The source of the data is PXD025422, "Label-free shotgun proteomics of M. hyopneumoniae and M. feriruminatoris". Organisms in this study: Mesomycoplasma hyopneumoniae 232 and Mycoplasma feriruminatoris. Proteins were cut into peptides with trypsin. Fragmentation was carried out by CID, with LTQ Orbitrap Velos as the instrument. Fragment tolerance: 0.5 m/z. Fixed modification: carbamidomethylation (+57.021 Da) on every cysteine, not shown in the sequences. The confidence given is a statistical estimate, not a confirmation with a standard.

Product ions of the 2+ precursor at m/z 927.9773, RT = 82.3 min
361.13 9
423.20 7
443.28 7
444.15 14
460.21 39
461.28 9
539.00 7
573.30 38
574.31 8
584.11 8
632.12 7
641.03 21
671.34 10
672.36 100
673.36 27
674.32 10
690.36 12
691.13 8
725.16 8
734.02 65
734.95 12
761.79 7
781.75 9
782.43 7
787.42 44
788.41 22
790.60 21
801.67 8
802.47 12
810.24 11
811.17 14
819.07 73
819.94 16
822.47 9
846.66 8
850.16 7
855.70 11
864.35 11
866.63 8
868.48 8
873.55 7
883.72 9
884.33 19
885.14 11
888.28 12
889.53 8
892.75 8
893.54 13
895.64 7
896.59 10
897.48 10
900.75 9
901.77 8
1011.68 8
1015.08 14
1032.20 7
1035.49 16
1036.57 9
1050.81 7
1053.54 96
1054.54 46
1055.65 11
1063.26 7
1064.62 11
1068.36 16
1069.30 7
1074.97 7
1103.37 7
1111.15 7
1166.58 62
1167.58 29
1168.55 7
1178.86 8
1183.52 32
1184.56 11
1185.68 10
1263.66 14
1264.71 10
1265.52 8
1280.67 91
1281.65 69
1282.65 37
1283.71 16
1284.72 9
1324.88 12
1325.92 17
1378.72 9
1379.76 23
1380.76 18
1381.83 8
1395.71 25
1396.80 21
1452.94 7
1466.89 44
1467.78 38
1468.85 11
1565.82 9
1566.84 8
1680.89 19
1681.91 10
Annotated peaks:
672.36	y6
1053.54	y9
1280.67	y11
819.07	y15²⁺
1281.65	y11 isotope
734.02	y13²⁺
1166.58	y10
1054.54	y9 isotope
787.42	y7
1466.89	y13
460.21	y4
1467.78	y13 isotope
573.30	y5
1183.52	b11
1167.58	y10 isotope
673.36	y6 isotope
1395.71	b13
1379.76	y12
788.41	y7 isotope
790.60	y14²⁺
1396.80	b13 isotope
641.03	y11²⁺
1680.89	b16
1380.76	y12 isotope
1035.49	y9-H2O
1263.66	y11-NH3
690.36	y12²⁺
802.47	b8
1184.56	b11 isotope
1681.91	b16 isotope
671.34	b7-H2O
1264.71	y11-NH3 isotope
1378.72	b13-NH3
1036.57	y9-H2O isotope
1565.82	b15
361.13	a4
461.28	y4 isotope
1566.84	b15 isotope
574.31	y5 isotope
443.28	y4-NH3
Putative IDs: {"SMGISVNLEHDVIGIDR": "very strong"}
Modifications: none; Bonds covered: 13 of 16; Organism: Mesomycoplasma hyopneumoniae; Precursor neutral mass: 1853.940 Da; Residues whose order the peaks leave open: S1-M2, E9-H10, G14-I15